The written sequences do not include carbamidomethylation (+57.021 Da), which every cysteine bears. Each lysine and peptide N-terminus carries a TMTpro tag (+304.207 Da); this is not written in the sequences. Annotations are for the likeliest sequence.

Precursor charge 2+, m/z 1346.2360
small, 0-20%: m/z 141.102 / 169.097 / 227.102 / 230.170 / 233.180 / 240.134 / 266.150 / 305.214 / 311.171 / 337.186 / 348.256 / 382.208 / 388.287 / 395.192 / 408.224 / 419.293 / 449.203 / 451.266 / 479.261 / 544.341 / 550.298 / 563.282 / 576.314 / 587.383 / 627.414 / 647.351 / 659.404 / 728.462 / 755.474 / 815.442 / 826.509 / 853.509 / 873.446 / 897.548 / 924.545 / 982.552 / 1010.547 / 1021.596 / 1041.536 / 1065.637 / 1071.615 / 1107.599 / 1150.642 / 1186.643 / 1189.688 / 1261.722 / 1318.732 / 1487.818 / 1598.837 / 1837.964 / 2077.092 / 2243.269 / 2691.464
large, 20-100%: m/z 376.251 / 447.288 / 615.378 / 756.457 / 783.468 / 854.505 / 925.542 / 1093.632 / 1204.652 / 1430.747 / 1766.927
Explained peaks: y4 at 449.203, y6 +KE at 1010.547, y7 +P at 1107.599, y8 +P at 1204.652, y10 +PE at 1430.747, y12 +PA at 1598.837, y14 +PA at 1766.927, y15 +A at 1837.964, y18 +PAA at 2077.092, b1 +A at 376.251, b2 +A at 447.288, b3 +P at 544.341, b4 +A at 615.378, b6 +PA at 783.468, b7 +A at 854.505, b8 +A at 925.542, b10 +PA at 1093.632, b12 +PA at 1261.722, b14 +PE at 1487.818, b18 at 2243.269, y8-H2O at 1186.643, a1 at 348.256, a2 at 419.293, a4 at 587.383, a6 at 755.474, a7 at 826.509, a8 at 897.548, a10 at 1065.637, prec at 2691.464, internal AP-CO at 141.102, internal AP at 169.097, internal PE at 227.102, internal APA at 240.134, internal PAP at 266.150, internal APAA at 311.171, internal APAP at 337.186, internal PAPE at 395.192, internal PAPAA at 408.224, internal PAPAAA at 479.261, internal PAPAPE at 563.282, internal PPK at 627.414, internal PKE at 659.404, internal EPPK at 756.457, internal PEPPK at 853.509, internal PPKEPA at 924.545, internal PEPPKE at 982.552, whole tag at 305.214
Candidate: AAPAPAAAPAPAPEPPKEPAFD 99%
Mods: only the fixed ones | Chemical formula: C112[13C]14H193N25[15N]4O35 | Precursor error: +0.4 ppm | Explained intensity: 89% | Bonds covered: 13 of 21 | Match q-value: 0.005 | From protein: Calglandulin (MYL4, A0A9F2NPL7) | Position in protein: 15-36 | Organism: Python bivittatus | Precursor neutral mass: 2690.457 Da | Peptide ends: one end was not made by the enzyme | Order not fixed by the main ion series: P5-A6, P9-A10, P11-A12, P13-E14, K17-E18, P19-D22

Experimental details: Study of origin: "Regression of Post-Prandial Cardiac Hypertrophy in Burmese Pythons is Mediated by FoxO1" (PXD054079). Organism(s): Python bivittatus. The study asks how post-prandial cardiac hypertrophy in Burmese pythons regresses during fasting after a meal. Python ventricular tissue from several feeding timepoints (2 pythons per timepoint, 2 preparations per ventricle) was profiled by TMT-based proteomics alongside transcriptomics, and FoxO1 function was tested in cultured cardiomyocytes treated with post-fed python plasma. Experimental condition: material: heart ventricle tissue; mixed: pooled feeding timepoints (TMT multiplex). The enzyme used for digestion was trypsin. Note that the instrument was Q Exactive HF-X. Peaks come from MaxQuant's processed lists, in which most multiply charged fragments are given as 1+.